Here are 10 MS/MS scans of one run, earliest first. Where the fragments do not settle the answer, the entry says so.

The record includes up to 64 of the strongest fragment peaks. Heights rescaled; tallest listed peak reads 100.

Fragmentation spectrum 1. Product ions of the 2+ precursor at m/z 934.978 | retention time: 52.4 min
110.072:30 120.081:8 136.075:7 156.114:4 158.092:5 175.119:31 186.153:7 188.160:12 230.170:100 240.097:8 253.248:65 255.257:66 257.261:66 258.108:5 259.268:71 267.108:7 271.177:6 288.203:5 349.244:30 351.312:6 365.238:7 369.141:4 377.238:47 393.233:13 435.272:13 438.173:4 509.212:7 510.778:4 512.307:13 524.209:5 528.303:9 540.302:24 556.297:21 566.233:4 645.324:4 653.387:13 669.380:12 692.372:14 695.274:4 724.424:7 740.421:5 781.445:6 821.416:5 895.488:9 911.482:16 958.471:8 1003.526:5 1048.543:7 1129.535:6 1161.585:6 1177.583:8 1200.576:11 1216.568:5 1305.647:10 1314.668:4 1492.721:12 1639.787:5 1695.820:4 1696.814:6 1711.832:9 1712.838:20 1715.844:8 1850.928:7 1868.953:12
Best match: [TMT6plex]-FYLAGNH[Oxidation]EQEFLR
Reliability: outside chance
Matched peaks: 110.072 = H immonium, 120.081 = F immonium, 136.075 = Y immonium, 158.092 = y1-NH3, 175.119 = y1, 230.170 = tag ion, 271.177 = y2-NH3, 288.203 = y2, 349.244 = a1, 377.238 = b1, 435.272 = y3, 512.307 = a2, 540.302 = b2, 653.387 = b3, 692.372 = y5, 724.424 = b4, 781.445 = b5, 821.416 = y6, 895.488 = b6, 1048.543 = b7, 1177.583 = b8, 1216.568 = y10, 1305.647 = b9, 1492.721 = y12, 1868.953 = precursor

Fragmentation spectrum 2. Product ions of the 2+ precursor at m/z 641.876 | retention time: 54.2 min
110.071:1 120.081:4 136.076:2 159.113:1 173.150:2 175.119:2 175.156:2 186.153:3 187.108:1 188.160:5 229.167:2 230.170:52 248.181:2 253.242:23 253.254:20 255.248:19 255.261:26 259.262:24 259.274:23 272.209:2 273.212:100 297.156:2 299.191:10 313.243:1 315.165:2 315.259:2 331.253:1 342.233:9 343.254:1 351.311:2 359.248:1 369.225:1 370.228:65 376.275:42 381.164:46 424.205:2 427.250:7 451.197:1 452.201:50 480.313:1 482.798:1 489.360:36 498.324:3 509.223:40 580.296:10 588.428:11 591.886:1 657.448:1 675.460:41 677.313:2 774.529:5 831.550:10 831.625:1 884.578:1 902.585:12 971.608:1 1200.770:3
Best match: [+229.1629]-C[+47.9847]AGVSVLK[+229.1629]
Reliability: uncertain
Matched peaks: 159.113 = int. VS-CO, 187.108 = int. VS, 230.170 = tag ion, 315.165 = int. AGVS, 359.248 = y1-NH3, 376.275 = y1, 381.164 = b1, 424.205 = a2, 452.201 = b2, 489.360 = y2, 509.223 = b3, 588.428 = y3, 657.448 = y4-H2O, 675.460 = y4, 677.313 = b5-H2O, 774.529 = y5, 831.550 = y6, 884.578 = y7-H2O, 902.585 = y7

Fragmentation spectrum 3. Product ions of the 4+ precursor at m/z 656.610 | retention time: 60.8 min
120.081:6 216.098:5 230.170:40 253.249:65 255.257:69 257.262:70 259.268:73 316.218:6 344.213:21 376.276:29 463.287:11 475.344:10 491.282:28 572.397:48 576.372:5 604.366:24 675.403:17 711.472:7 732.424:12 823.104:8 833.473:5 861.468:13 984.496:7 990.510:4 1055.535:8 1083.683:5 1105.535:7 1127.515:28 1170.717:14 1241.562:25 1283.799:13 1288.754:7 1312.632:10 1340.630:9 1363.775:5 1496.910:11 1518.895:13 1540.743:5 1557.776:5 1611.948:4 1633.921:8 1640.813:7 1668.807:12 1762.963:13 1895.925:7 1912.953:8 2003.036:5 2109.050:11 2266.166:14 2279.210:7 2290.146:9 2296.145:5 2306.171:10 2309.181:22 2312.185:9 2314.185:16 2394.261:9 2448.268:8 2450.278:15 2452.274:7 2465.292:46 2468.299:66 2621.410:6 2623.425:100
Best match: [TMT6plex]-NFLAGEEDNVISQVQRPVK[TMT6plex] and a sodium ion in place of a proton (+21.982 Da), position not fixed by the fragments
Reliability: probable
Matched peaks: 120.081 = F immonium, 230.170 = tag ion, 316.218 = a1, 344.213 = b1, 376.276 = y1, 463.287 = a2, 475.344 = y2, 491.282 = b2, 572.397 = y3, 576.372 = a3, 604.366 = b3, 675.403 = b4, 711.472 = y4-NH3, 732.424 = b5, 833.473 = a6, 861.468 = b6, 990.510 = b7, 1083.683 = y7, 1127.515 = b8, 1170.717 = y8, 1241.562 = b9, 1283.799 = y9, 1312.632 = a10, 1340.630 = b10, 1496.910 = y11, 1540.743 = b12, 1633.921 = y12, 1640.813 = a13, 1668.807 = b13, 1762.963 = y13, 1895.925 = b15, 2003.036 = y16-NH3, 2623.425 = precursor

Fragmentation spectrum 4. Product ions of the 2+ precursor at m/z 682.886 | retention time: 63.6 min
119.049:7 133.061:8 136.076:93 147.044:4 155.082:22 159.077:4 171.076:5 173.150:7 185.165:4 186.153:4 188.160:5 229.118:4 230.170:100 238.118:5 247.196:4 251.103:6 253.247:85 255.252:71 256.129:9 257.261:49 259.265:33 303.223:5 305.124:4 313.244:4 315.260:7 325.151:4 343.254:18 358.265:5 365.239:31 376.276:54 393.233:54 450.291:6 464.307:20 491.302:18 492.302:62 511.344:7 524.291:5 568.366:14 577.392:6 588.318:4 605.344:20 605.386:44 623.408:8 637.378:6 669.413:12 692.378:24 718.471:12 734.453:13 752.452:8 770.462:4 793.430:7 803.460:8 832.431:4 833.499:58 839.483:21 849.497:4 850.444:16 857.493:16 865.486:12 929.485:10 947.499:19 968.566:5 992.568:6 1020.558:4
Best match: [TMT6plex]-IPAGTTSYLVN
Reliability: uncertain
Competing matches: [TMT6plex]-LPAGTTSYLVN (uncertain)
I/L variants: identical fragment masses.
Matched peaks (top candidate): 133.061 = y1, 136.076 = Y immonium, 230.170 = tag ion, 315.260 = a1, 343.254 = b1, 511.344 = b3, 568.366 = b4, 669.413 = b5, 752.452 = b6-H2O, 770.462 = b6, 839.483 = b7-H2O, 857.493 = b7, 992.568 = a8, 1020.558 = b8

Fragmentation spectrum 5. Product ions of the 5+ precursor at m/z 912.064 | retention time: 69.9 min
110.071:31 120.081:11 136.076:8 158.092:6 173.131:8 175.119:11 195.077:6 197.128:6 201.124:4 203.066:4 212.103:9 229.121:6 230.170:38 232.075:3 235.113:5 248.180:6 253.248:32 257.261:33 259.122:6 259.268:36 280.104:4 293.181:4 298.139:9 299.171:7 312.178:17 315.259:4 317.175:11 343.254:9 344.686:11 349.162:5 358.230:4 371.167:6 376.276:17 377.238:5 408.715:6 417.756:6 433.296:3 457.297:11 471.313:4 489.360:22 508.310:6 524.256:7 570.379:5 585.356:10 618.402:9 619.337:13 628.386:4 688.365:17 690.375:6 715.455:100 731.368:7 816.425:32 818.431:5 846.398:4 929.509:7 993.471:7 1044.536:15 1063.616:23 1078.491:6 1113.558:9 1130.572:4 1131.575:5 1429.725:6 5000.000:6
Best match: [+229.1629]-LNQCQLDSINALEPDHRVESEAGLTETWNPNHPELK[+229.1629]
Reliability: probable
Matched peaks: 110.071 = H immonium, 201.124 = int. SI, 203.066 = int. DS, 212.103 = int. NP, 230.170 = tag ion, 232.075 = int. QC, 299.171 = int. INA, 315.259 = a1, 343.254 = b1, 349.162 = int. PNH, 358.230 = y4²⁺, 376.276 = y1, 417.756 = y5-H2O²⁺, 457.297 = b2, 489.360 = y2, 585.356 = b3, 618.402 = y3, 688.365 = b4, 715.455 = y4, 816.425 = b5, 929.509 = b6, 1044.536 = b7, 1063.616 = y7, 1113.558 = b8-H2O, 1131.575 = b8, 1429.725 = b11

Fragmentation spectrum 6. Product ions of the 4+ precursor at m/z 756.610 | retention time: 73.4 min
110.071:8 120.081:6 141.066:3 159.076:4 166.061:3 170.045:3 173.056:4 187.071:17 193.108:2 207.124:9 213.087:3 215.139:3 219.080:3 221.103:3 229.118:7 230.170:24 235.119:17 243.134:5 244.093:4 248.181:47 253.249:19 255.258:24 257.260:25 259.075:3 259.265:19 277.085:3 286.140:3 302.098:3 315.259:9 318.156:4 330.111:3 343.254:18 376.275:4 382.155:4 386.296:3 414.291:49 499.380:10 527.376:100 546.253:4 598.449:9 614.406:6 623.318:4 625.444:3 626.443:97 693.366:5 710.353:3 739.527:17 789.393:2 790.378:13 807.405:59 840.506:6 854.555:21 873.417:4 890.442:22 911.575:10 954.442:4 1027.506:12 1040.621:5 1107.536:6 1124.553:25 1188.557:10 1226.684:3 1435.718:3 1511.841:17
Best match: [+229.1629]-IALVIDGEGELEMAC[+45.9877]PHM[+15.9949]PSSSSNSR selected as M+2
Reliability: favoured
Competing matches: [+229.1629]-IALVIDGEGELEM[+15.9949]AC[+45.9877]PHMPSSSSNSR selected as M+2 (outside chance)
Positional isomers that this scan does not fully resolve.
Matched peaks (top candidate): 110.071 = H immonium, 159.076 = int. GE-CO, 173.056 = int. DG, 187.071 = int. GE, 207.124 = int. PH-CO, 215.139 = int. EL-CO, 229.118 = int. ID, 230.170 = tag ion, 235.119 = int. PH, 243.134 = int. EL, 244.093 = int. GEG, 286.140 = int. IDG, 302.098 = int. DGE, 315.259 = a1, 343.254 = b1, 382.155 = int. PHM[+15.9949], 386.296 = a2, 414.291 = b2, 499.380 = a3, 527.376 = b3, 598.449 = a4, 626.443 = b4, 739.527 = b5, 854.555 = b6, 911.575 = b7, 1027.506 = b17²⁺, 1040.621 = b8, 1226.684 = b10

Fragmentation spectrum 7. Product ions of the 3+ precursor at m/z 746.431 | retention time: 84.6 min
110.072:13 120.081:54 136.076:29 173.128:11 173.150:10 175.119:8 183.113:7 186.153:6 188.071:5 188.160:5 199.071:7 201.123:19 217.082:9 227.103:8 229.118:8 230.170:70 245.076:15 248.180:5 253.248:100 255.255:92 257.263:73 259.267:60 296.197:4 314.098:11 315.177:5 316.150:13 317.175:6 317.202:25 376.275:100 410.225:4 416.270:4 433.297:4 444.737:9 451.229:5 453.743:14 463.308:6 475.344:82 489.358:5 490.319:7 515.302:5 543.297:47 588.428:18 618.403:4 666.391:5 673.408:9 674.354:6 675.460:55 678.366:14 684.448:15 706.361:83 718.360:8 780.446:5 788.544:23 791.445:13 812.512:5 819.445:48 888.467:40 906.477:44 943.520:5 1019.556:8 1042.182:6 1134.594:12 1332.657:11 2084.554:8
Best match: [TMT6plex]-SPEYLSLN[Deamidated]ESVISLVK[TMT6plex]
Reliability: probable
Matched peaks: 136.076 = Y immonium, 173.128 = int. LS-CO, 183.113 = int. LS-H2O, 199.071 = int. ES-H2O, 201.123 = int. LS, 217.082 = int. ES, 227.103 = int. PE, 229.118 = int. LN[Deamidated], 230.170 = tag ion, 245.076 = int. N[Deamidated]E, 316.150 = int. SLN[Deamidated], 317.202 = b1, 376.275 = y1, 475.344 = y2, 515.302 = a3, 543.297 = b3, 588.428 = y3, 675.460 = y4, 678.366 = a4, 706.361 = b4, 788.544 = y5, 791.445 = a5, 819.445 = b5, 888.467 = b6-H2O, 906.477 = b6, 1019.556 = b7, 1134.594 = b8, 1332.657 = b10-H2O

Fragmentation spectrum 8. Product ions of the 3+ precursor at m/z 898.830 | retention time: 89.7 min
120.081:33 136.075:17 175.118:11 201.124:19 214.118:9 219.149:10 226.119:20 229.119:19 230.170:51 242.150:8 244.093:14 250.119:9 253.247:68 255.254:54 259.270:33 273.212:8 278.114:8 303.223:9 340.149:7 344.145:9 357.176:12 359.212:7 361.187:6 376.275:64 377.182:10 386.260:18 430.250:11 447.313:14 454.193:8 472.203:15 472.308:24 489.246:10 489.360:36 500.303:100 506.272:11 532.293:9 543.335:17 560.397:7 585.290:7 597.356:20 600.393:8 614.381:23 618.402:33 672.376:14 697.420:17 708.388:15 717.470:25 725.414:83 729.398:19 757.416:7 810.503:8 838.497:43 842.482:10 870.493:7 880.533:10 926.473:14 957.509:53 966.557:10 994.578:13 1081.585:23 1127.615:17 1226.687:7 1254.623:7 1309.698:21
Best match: [TMT6plex]-EAIEGLDIGVLVNNVGISYPYAR selected as M+3
Reliability: favoured
Competing matches: [TMT6plex]-EAIEGLDIGVLVN[Deamidated]NVGISYPYAR selected as M+2 (outside chance); [TMT6plex]-EAIEGLDIGVLVNN[Deamidated]VGISYPYAR selected as M+2 (outside chance)
A deamidated peptide is hard to tell from a heavier isotope of the unmodified one.
Matched peaks (top candidate): 136.075 = Y immonium, 175.118 = y1, 230.170 = tag ion, 359.212 = b1, 430.250 = b2, 489.246 = y4-NH3, 506.272 = y4, 543.335 = b3, 672.376 = b4, 729.398 = b5, 842.482 = b6, 926.473 = y8, 957.509 = b7, 1127.615 = b9, 1226.687 = b10

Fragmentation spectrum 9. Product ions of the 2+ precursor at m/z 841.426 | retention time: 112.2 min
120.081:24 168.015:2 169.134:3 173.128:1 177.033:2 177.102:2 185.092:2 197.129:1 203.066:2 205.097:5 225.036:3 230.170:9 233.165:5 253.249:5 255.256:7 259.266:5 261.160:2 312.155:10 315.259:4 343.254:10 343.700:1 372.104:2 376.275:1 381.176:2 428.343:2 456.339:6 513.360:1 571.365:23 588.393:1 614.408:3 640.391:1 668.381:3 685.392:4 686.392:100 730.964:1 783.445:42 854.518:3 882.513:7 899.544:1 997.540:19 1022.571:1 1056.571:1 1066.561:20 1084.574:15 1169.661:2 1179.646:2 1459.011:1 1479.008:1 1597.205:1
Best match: [+229.1629]-LLDDPVDSIIFGC[+45.9877]
Reliability: probable
Matched peaks: 120.081 = F immonium, 168.015 = y1, 169.134 = int. PV-CO, 177.102 = int. FG-CO, 197.129 = int. PV, 203.066 = int. DS, 205.097 = int. FG, 225.036 = y2, 230.170 = tag ion, 233.165 = int. IF-CO, 261.160 = int. IF, 312.155 = int. DPV, 315.259 = a1, 343.254 = b1, 372.104 = y3, 428.343 = a2, 456.339 = b2, 571.365 = b3, 668.381 = b4-H2O, 686.392 = b4, 783.445 = b5, 854.518 = a6, 882.513 = b6, 997.540 = b7, 1056.571 = a8, 1066.561 = b8-H2O, 1084.574 = b8, 1179.646 = b9-H2O

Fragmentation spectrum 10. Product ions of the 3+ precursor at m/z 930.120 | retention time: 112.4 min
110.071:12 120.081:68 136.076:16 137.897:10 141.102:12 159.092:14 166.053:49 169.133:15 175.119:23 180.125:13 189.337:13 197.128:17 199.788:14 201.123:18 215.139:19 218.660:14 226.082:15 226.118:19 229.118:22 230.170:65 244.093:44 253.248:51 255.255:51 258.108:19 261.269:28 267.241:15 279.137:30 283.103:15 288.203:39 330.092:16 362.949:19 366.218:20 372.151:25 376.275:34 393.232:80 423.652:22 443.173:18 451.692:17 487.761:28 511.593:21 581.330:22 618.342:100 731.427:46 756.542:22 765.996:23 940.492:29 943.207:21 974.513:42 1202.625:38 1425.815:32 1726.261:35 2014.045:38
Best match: [+229.1629]-YPQLQDLDLFVSC[+45.9877]VEINEGALM[+15.9949]
Reliability: probable
Matched peaks: 120.081 = F immonium, 136.076 = Y immonium, 166.053 = y1, 215.139 = y2-CH4SO, 230.170 = tag ion, 258.108 = int. EGA, 279.137 = y2, 372.151 = int. NEGA, 393.232 = b1, 618.342 = b3, 731.427 = b4, 974.513 = b6, 1202.625 = b8

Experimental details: The sample was sourced from Lathyrus oleraceus subsp. oleraceus. Proteolysis: trypsin. The spectra were recorded on Q Exactive.